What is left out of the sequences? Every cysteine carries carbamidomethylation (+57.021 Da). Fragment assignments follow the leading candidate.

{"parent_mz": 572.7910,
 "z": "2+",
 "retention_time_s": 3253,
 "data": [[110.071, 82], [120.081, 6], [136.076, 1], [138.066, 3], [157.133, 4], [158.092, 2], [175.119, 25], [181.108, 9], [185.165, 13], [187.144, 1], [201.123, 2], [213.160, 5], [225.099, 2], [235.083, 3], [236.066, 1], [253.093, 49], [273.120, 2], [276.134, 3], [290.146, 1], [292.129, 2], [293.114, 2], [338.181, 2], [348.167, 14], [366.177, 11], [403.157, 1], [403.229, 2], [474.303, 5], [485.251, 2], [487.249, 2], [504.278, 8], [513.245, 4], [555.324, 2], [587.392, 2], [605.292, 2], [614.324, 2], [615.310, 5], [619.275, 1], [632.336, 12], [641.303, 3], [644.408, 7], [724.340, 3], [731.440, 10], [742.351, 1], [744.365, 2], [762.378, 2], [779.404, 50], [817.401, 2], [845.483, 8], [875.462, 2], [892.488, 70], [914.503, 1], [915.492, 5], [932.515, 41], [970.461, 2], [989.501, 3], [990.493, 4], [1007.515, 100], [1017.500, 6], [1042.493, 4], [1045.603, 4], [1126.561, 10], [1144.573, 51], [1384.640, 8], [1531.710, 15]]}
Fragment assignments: 175.119 [y1 +R], 290.146 [y2 +D], 403.229 [y3 +L], 504.278 [y4 +T], 632.336 [y5 +Q], 779.404 [y6 +F], 892.488 [y7 +I], 1007.515 [y8 +D], 253.093 [b2 +HD], 366.177 [b3 +I], 513.245 [b4 +F], 641.303 [b5 +Q], 742.351 [b6 +T], 970.461 [b8 +LD], 158.092 [y1-NH3], 273.120 [y2-NH3], 487.249 [y4-NH3], 614.324 [y5-H2O], 615.310 [y5-NH3], 762.378 [y6-NH3], 875.462 [y7-NH3], 989.501 [y8-H2O], 990.493 [y8-NH3], 235.083 [b2-H2O], 348.167 [b3-H2O], 724.340 [b6-H2O], 225.099 [a2], 338.181 [a3], 485.251 [a4], 1144.573 [precursor], 276.134 [internal FQ], 110.071 [imm(H)], 120.081 [imm(F)]
Assignment: HDIFQTLDR
Estimated probability: 99%
PTMs: none | Chemical formula: C50H77N15O16 | Calculated mass: 1143.5673 Da | Mass error: +0.2 ppm | Share of listed intensity explained: 75% | Cleavages seen: 8 of 8 | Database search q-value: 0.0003 | Neutral mass: 1143.567 Da
Probable second peptide in the scan: VLSNSGISVIR, 2+, precursor 572.84. Ions: 213.160 [b2], 474.303 [y4], 644.408 [y6], 731.440 [y7], 845.483 [y8], 932.515 [y9], 1045.603 [y10]

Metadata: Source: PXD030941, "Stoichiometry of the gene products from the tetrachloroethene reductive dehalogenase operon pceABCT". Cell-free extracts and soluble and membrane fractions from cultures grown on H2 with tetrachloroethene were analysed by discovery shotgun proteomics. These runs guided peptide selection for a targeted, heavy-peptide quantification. The peptides come from proteins digested with trypsin. The mass spectrometer used for acquisition was Orbitrap Exploris 480.